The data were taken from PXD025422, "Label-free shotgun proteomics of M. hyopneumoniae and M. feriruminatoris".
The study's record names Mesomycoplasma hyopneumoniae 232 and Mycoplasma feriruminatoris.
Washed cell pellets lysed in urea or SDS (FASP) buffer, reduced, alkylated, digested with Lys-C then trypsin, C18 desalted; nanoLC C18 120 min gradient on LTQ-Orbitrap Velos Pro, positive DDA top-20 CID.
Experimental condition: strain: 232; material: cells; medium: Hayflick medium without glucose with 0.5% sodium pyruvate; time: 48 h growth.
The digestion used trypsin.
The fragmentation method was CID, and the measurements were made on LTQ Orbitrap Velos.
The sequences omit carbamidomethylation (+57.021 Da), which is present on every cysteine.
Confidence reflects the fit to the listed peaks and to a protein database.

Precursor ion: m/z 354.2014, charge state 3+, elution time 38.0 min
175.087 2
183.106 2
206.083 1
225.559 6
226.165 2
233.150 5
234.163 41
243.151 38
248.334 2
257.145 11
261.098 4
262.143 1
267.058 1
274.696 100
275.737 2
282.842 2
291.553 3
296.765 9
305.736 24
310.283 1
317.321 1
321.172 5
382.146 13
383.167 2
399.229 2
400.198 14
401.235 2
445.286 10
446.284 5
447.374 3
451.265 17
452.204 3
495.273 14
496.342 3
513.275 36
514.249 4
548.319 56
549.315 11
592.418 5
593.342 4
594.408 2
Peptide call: ERNIPIYR
ID confidence: strong
Also possible: none in contention
Chemical formula: C47H77N15O13; Intensity explained: 35%; Cleavages seen: 3 of 7; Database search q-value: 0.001; Protein match: Endo-1,4-beta-glucanase (celM, Q601F0); Protein positions: 280-287; Residues whose order the peaks leave open: E1-N3, I6-R8
What each peak is:
b4++ 257.145
b3-NH3+ 383.167
b3+ 400.198
y3+ 451.265
b4-H2O+ 495.273
b4+ 513.275
y4+ 548.319
y4+ iso1 549.315